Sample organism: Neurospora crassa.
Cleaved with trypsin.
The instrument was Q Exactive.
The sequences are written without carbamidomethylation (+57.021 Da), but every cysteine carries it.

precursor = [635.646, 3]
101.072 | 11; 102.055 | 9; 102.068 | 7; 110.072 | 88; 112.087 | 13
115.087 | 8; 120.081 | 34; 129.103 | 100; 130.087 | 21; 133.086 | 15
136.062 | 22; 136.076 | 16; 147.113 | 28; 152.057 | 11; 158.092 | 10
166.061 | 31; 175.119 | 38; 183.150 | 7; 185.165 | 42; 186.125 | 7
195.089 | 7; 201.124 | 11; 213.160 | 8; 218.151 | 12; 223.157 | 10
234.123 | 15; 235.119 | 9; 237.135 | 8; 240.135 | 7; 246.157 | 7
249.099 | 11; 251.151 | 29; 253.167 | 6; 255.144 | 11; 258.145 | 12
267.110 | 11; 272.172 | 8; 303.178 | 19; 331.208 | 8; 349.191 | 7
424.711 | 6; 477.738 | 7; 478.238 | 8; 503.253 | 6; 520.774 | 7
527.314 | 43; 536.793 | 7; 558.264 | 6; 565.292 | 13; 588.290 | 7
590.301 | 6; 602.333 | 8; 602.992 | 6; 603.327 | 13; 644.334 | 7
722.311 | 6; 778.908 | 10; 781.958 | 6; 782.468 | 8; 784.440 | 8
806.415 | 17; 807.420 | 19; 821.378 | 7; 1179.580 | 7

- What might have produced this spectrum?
  * IHGKLT(ph)PEKVDEEMAK, probability 99%

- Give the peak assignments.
  102.055 -> imm. E, 110.072 -> imm. H, 129.103 -> y_1-H2O+, 130.087 -> y_1-NH3+, 147.113 -> y_1+, 201.124 -> y_2-NH3+, 218.151 -> y_2+, 223.157 -> a_2+, 251.151 -> b_2+, 349.191 -> y_3+, 478.238 -> y_4+, 588.290 -> y_10++, 602.992 -> precursor-H3PO4+++, 603.327 -> precursor-H3PO4+++ isotope, 722.311 -> y_6+, 778.908 -> y_14-H3PO4++, 821.378 -> y_7+